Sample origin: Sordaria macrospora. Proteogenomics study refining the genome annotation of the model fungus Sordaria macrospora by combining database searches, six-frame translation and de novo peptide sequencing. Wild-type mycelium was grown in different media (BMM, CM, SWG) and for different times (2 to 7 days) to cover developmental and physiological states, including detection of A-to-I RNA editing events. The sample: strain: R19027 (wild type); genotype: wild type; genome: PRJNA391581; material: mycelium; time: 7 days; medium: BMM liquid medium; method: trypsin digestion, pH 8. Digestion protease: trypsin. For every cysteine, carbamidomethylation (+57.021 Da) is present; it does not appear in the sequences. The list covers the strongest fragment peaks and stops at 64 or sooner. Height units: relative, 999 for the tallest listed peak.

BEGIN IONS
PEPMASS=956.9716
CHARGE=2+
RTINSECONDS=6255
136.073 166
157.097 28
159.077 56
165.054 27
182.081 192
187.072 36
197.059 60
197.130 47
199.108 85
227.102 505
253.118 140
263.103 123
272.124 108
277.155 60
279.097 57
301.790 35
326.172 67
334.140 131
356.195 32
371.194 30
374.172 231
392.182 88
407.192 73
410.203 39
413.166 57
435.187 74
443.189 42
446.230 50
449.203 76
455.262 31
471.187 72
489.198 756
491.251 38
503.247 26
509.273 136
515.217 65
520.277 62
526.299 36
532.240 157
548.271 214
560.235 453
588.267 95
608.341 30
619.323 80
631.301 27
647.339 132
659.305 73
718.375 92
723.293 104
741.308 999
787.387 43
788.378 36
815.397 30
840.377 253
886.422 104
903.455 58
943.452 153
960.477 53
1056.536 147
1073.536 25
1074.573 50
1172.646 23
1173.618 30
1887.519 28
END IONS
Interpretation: GVDYLVANAGIVPEFDAY 0.99
Modified residues: none
Calculated mass: 1911.9254 Da
Matched intensity: 81%
Backbone bonds with an ion: 13 of 17
Protein: Short chain dehydrogenase (SMACR_01191, A0A8S8ZXZ9)
Taxon: Sordaria macrospora
Peptide ends: one end was not made by the enzyme
Order not fixed by the main ion series: G1-V2, N8-A9, P13-E14, F15-D16
Fragment assignments: 182.081 -> y1, 253.118 -> y2, 515.217 -> y4, 741.308 -> y6, 840.377 -> y7, 157.097 -> b2, 272.124 -> b3, 435.187 -> b4, 548.271 -> b5, 647.339 -> b6, 718.375 -> b7, 903.455 -> b9, 960.477 -> b10, 723.293 -> y6-H2O, 815.397 -> b8-NH3, 886.422 -> b9-NH3, 943.452 -> b10-NH3, 1056.536 -> b11-NH3, 407.192 -> a4, 520.277 -> a5, 159.077 -> int DA-CO, 187.072 -> int DA, 197.130 -> int VP, 199.108 -> int PE-CO, 227.102 -> int PE, 263.103 -> int FD, 277.155 -> int YL, 279.097 -> int DY, 326.172 -> int VPE, 334.140 -> int FDA, 356.195 -> int VANA, 374.172 -> int PEF, 392.182 -> int DYL, 489.198 -> int PEFD, 491.251 -> int VDYL, 560.235 -> int PEFDA, 136.073 -> Y immonium